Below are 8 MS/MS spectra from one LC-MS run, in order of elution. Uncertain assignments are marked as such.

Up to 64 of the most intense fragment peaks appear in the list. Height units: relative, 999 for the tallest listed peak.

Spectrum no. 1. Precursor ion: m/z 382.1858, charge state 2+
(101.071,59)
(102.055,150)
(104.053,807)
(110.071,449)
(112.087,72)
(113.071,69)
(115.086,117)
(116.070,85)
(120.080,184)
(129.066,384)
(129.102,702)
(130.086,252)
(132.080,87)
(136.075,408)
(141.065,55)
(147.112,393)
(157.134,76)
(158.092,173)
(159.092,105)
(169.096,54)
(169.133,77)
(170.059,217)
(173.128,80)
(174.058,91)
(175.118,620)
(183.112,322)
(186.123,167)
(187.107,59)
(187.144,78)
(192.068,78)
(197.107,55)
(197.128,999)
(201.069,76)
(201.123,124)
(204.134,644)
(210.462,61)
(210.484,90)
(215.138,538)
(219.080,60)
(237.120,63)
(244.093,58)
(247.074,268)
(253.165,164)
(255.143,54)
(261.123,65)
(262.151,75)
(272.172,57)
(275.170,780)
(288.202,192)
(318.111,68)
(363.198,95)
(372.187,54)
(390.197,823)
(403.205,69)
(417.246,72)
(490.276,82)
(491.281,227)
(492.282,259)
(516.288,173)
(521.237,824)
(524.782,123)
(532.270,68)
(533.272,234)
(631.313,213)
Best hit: EIMDAGK
Match probability: 98%
Intensity explained: 45%
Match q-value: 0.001
Residues the ladder does not order: E1-I2
Annotation:
102.06 a1
104.05 immonium M
129.10 y1-H2O
130.09 y1-NH3
147.11 y1
186.12 y2-H2O
187.11 y2-NH3
204.13 y2
215.14 a2
244.09 int DAG
261.12 y5++
275.17 y3
318.11 int MDA
372.19 y4-H2O
390.20 y4
521.24 y5

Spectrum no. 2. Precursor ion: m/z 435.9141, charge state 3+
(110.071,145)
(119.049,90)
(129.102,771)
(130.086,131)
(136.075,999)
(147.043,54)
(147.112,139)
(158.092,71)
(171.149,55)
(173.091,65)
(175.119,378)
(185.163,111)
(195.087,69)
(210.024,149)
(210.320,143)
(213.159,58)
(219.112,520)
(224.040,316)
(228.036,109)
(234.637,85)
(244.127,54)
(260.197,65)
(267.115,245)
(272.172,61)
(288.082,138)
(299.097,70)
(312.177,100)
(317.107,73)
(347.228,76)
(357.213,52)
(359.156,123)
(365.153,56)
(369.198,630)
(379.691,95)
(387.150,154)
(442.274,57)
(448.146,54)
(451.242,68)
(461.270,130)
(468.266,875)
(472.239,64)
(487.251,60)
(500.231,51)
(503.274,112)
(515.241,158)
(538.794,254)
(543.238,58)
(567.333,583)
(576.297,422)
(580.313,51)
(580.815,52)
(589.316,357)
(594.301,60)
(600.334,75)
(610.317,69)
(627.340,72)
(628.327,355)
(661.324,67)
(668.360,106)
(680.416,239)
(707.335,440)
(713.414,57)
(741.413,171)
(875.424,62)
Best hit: KTALTEFSRPR
Match probability: 90%
Intensity explained: 13%
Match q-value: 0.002
Residues the ladder does not order: L4-R9
Annotation:
158.09 y1-NH3
175.12 y1
272.17 y2
503.27 y8++
538.79 y9++
580.31 y10-H2O++
580.82 y10-NH3++
589.32 y10++
627.34 b6-NH3
875.42 y7-NH3

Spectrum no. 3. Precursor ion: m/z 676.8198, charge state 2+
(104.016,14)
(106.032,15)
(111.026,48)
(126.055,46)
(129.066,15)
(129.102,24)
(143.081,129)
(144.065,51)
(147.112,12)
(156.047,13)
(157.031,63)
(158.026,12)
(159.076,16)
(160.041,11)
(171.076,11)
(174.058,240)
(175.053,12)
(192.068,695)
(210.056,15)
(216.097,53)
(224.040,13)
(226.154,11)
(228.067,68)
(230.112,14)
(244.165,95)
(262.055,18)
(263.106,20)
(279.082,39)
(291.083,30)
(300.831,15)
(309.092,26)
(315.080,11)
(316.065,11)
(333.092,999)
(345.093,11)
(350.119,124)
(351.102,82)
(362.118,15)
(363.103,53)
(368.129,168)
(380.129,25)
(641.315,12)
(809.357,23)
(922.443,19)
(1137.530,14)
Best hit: TNSQLDTAYDPK
Match probability: 90%
Intensity explained: 7%
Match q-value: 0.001
Residues the ladder does not order: T1-N2, S3-Q4, D6-D10
Annotation:
129.10 y1-H2O
147.11 y1
216.10 b2
226.15 y2-H2O
244.17 y2
809.36 y7
922.44 y8
1137.53 y10

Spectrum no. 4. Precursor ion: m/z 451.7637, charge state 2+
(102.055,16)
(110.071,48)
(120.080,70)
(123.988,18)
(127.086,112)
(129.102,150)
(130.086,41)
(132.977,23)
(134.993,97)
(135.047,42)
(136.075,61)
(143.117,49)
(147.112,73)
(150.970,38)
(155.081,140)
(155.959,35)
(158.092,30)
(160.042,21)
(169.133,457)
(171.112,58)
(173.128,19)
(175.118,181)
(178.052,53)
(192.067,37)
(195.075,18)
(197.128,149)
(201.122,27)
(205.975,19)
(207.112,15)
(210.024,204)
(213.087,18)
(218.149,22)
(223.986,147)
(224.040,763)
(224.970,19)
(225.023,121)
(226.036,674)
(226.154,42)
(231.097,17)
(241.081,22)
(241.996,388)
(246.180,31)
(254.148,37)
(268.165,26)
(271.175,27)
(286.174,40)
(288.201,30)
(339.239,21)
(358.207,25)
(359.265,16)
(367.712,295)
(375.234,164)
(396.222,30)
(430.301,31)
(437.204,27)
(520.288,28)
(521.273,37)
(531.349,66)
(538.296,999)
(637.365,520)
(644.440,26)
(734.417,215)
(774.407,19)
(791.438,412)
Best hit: EEITALVK
Match probability: 90%
Intensity explained: 6%
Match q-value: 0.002
Residues the ladder does not order: none
Annotation:
102.06 a1
129.10 y1-H2O
130.09 y1-NH3
147.11 y1
231.10 a2
241.08 b2-H2O
246.18 y2
359.27 y3
430.30 y4
531.35 y5
644.44 y6

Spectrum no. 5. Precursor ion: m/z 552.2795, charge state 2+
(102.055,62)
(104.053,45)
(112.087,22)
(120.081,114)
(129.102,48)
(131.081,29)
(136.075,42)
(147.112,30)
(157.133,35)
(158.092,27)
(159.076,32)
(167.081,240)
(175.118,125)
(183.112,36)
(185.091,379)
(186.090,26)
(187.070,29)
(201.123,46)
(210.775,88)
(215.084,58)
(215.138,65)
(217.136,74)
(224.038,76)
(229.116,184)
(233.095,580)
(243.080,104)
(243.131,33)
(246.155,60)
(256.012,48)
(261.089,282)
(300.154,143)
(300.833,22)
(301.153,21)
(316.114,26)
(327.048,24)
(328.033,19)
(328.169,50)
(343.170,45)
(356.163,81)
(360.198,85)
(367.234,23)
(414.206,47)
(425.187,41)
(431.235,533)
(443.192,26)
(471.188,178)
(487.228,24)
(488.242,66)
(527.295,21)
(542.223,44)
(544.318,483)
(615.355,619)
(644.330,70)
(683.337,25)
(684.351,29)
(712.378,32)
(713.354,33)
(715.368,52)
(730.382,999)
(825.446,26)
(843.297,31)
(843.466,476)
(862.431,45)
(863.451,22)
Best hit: EMIDALANAR
Match probability: 50%
Alternatives: EMLDALANAR (50%)
These differ only by I and L, which have the same mass.
Annotation (best match):
102.06 a1
104.05 immonium M
112.09 immonium R-NH3
158.09 y1-NH3
159.08 int DA-CO
175.12 y1
187.07 int DA
201.12 int ID-CO
229.12 int ID
233.10 a2
243.08 b2-H2O
246.16 y2
261.09 b2
300.15 int IDA
343.17 y3-NH3
356.16 b3-H2O
360.20 y3
414.21 y4-NH3
431.24 y4
471.19 b4-H2O
527.30 y5-NH3
542.22 b5-H2O
544.32 y5
615.36 y6
712.38 y7-H2O
713.35 y7-NH3
730.38 y7
843.47 y8

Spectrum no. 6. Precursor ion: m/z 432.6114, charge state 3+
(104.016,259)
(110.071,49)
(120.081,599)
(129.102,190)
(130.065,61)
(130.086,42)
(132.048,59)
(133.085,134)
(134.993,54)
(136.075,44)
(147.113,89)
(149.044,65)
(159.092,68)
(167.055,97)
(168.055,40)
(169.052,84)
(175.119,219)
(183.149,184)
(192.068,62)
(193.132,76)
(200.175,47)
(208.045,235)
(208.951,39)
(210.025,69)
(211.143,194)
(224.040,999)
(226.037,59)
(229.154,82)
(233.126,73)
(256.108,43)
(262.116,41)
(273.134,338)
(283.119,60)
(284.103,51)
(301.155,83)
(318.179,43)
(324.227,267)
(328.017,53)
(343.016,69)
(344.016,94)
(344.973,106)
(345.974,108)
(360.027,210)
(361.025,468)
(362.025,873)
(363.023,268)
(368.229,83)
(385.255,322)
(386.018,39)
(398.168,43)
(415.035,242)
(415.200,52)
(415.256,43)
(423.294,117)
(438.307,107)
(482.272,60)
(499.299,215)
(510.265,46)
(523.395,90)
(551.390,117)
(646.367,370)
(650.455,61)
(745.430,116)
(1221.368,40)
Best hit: KVPIIVFNPLR
Match probability: 99%
Intensity explained: 32%
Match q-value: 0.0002
Residues the ladder does not order: K1-I4, P9-L10
Annotation:
120.08 immonium F
175.12 y1
193.13 y3++
200.18 a2
211.14 b2-NH3
324.23 int PII
368.23 y3-NH3
385.26 y3
423.29 int VPII
438.31 b4
482.27 y4-NH3
499.30 y4
523.40 a5
551.39 b5
646.37 y5
650.46 b6
745.43 y6

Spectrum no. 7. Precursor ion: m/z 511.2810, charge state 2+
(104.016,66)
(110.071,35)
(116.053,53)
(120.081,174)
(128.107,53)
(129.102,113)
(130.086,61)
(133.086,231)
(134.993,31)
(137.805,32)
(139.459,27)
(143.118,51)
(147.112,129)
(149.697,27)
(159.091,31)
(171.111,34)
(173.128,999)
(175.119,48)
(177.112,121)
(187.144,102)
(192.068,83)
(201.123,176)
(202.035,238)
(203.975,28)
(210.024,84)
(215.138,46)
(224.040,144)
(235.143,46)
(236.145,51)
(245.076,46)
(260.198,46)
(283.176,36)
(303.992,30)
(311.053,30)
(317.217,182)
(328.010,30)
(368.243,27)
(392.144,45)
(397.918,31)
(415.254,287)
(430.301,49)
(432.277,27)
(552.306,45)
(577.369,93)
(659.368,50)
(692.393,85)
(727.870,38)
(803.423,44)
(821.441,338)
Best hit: SLEDFLGLK
Match probability: 99%
Intensity explained: 55%
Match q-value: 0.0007
Residues the ladder does not order: S1-L2
Annotation:
120.08 immonium F
129.10 y1-H2O
130.09 y1-NH3
143.12 int LG-CO
147.11 y1
171.11 int LG
173.13 a2
201.12 b2
245.08 int ED
260.20 y2
317.22 y3
392.14 int EDF
430.30 y4
577.37 y5
692.39 y6
803.42 y7-H2O
821.44 y7

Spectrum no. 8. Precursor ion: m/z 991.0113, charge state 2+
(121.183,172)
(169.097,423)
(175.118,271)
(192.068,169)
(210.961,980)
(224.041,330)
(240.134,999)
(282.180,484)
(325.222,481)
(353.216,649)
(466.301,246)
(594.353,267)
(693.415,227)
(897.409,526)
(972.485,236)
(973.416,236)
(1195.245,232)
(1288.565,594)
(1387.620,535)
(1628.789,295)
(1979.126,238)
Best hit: APAILQVYEVGTATMMASK
Match probability: 90%
Intensity explained: 60%
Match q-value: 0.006
Residues the ladder does not order: A1-P2, Y8-V10, G11-K19
Annotation:
169.10 b2
240.13 b3
282.18 int PAI
325.22 a4
353.22 b4
466.30 b5
594.35 b6
693.42 b7
897.41 y9
1288.57 y12
1628.79 y15

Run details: The digesting enzyme was trypsin. The measurements were made on Q Exactive HF.